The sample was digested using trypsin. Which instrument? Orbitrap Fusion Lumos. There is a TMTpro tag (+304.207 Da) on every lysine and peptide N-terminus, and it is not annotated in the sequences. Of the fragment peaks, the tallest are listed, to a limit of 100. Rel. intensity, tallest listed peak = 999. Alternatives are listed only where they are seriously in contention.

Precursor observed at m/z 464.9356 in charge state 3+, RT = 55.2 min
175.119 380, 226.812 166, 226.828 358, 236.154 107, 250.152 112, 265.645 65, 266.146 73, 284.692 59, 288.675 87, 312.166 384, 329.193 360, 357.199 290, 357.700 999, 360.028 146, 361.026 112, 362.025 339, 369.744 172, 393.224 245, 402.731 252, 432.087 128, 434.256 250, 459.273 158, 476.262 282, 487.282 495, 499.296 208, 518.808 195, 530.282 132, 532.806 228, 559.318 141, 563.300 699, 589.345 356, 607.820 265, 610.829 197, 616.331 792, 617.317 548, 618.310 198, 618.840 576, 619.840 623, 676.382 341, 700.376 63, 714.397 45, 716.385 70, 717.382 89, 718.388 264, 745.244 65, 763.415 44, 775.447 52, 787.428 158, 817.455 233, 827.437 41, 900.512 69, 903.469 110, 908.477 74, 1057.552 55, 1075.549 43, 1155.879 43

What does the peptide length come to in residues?
Its length is 9 residues.

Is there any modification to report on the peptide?
None.

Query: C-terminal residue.
Arginine, symbol R.

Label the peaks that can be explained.
175.119 [y1]; 329.193 [y3]; 476.262 [y4]; 589.345 [y5]; 718.388 [y6]; 817.455 [y7]; 487.282 [y8++]; 288.675 [b2++]; 402.731 [b4++]; 459.273 [b5++]; 532.806 [b6++]; 312.166 [y3-NH3]; 700.376 [y6-H2O]; 559.318 [b2-NH3]; 787.428 [b4-NH3]; 900.512 [b5-NH3]

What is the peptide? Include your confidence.
#1 DRVELFPGR (0.99)

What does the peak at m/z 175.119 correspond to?
Identity of m/z 175.119: y1 - the last residue (R), charge 1+.

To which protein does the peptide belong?
Metallo-beta-lactamase superfamily protein (Bd2387, Q6MKK1), residues 272 to 280.

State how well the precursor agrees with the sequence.
theoretical_mz=464.9355; error=+0.3 ppm.